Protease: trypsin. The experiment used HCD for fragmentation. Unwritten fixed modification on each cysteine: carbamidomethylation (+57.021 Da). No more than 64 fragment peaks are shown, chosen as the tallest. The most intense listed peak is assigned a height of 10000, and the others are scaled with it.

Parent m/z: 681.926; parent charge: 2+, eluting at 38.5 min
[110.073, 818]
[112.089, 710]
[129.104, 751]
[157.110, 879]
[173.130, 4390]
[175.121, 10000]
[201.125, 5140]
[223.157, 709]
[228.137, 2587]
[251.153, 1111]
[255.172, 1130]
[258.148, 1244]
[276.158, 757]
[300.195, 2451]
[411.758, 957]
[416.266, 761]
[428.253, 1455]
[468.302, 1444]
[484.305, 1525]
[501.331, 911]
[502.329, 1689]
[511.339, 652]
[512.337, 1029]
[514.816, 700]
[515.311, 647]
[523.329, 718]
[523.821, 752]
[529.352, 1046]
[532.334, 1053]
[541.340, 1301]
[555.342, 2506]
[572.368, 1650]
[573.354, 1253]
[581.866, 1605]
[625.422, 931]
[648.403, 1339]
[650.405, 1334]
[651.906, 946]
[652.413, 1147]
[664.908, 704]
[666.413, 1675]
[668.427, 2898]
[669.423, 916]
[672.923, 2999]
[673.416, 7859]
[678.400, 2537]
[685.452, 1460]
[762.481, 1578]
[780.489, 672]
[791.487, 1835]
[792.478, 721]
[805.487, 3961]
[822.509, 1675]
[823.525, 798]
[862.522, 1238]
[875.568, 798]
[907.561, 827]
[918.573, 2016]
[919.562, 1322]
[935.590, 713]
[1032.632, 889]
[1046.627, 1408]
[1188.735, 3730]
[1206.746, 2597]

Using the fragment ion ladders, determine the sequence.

The precursor ion (m/z 681.926, charge 2+) has a neutral mass of 1361.837 Da.

y-ion series, C-terminus onward, starting at 19.018 (water plus a proton):
y1 175.121: +156.103 = R
y? 501.331: +326.210 = residues left unassigned
y? 572.368: +71.037 = A
y? 685.452: +113.084 = L/I
y? 822.509: +137.057 = H
y? 935.590: +113.081 = L/I
End of the y ladder to MH+: 427.25 = residues left unassigned

Reading from the N-terminal end, the b series starts at a proton (1.007):
b2 201.125: +200.118 = tentatively L/I + S, or T + V, order unknown
b3 300.195: +99.070 = V
b4 428.253: +128.058 = Q
b5 541.340: +113.087 = L/I
b6 678.400: +137.060 = H
b7 791.487: +113.087 = L/I
b8 862.522: +71.035 = A
b10 1032.632: +170.110 = tentatively A + V, or G + L/I, order unknown
b11 1188.735: +156.103 = R
Remainder from the last b ion to MH+ minus water: 156.10 = R

Result: [200.118]VQLHLA[170.110]RR, incomplete where a mass is shown. L stands for leucine or isoleucine, which have the same mass.

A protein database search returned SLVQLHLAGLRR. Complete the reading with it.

200.118 = SL (calculated 200.116)
170.110 = GL (calculated 170.106)
Calculated mass 1361.826 Da; observed 1361.837 Da.

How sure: 0.99
Fragment matches:
m/z 175.121: y1
m/z 501.331: y4
m/z 572.368: y5
m/z 685.452: y6
m/z 822.509: y7
m/z 411.758: y7(2+)
m/z 935.590: y8
m/z 468.302: y8(2+)
m/z 532.334: y9(2+)
m/z 581.866: y10(2+)
m/z 201.125: b2
m/z 300.195: b3
m/z 428.253: b4
m/z 541.340: b5
m/z 678.400: b6
m/z 791.487: b7
m/z 862.522: b8
m/z 1032.632: b10
m/z 1188.735: b11
m/z 157.110: y1-H2O
m/z 484.305: y4-NH3
m/z 555.342: y5-NH3
m/z 668.427: y6-NH3
m/z 805.487: y7-NH3
m/z 918.573: y8-NH3
m/z 1046.627: y9-NH3
m/z 523.821: y9-NH3(2+)
m/z 573.354: y10-NH3(2+)
m/z 523.329: b5-H2O
m/z 173.130: a2
m/z 650.405: a6
m/z 672.923: precursor-H2O(2+)
m/z 673.416: precursor-NH3(2+)
m/z 223.157: int. LH-CO
m/z 228.137: int. VQ
m/z 251.153: int. LH
m/z 110.073: immonium H
m/z 112.089: immonium R-NH3